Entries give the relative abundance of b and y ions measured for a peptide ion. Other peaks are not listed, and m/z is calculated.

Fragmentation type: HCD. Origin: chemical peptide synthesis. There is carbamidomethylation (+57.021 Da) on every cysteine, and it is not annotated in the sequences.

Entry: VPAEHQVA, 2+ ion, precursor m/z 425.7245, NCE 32
189.123; 32 = y2
197.128; 18 = b2
268.166; 5 = b3
317.182; 9 = y3
331.666; 76 = b6++
376.190; 100 = y7++
397.208; 3 = b4
454.241; 28 = y4
534.267; 24 = b5
583.283; 11 = y5
654.321; 40 = y6
662.326; 69 = b6
751.373; 56 = y7

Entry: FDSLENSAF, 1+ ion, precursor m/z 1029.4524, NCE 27
166.086; 7 = y1
237.123; 12 = y2
263.103; 32 = b2
324.155; 7 = y3
350.135; 100 = b3
438.198; 30 = y4
463.219; 30 = b4
567.241; 36 = y5
592.261; 83 = b5
706.304; 42 = b6
767.357; 7 = y7
793.336; 73 = b7
864.373; 50 = b8

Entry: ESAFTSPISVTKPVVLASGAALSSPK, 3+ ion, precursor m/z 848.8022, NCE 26
147.113; 3 = y1
217.082; 6 = b2
244.166; 11 = y2
288.119; 15 = b3
331.198; 9 = y3
418.230; 5 = y4
435.187; 6 = b4
501.285; 3 = y11++
536.235; 7 = b5
602.351; 5 = y6
623.267; 6 = b6
648.880; 9 = y14++
673.388; 5 = y7
712.927; 4 = y15++
730.409; 19 = y8
763.451; 16 = y16++
812.985; 6 = y17++
817.441; 30 = y9
833.404; 4 = b8
856.501; 18 = y18++
888.479; 33 = y10
961.570; 100 = y20++
1001.563; 19 = y11
1005.086; 61 = y21++
1019.504; 2 = b10
1055.609; 64 = y22++
1064.088; 2 = b22++
1100.631; 9 = y12
1120.552; 3 = b11
1129.144; 30 = y23++
1164.662; 16 = y24++
1296.752; 25 = y14
1424.847; 3 = y15
1525.895; 4 = y16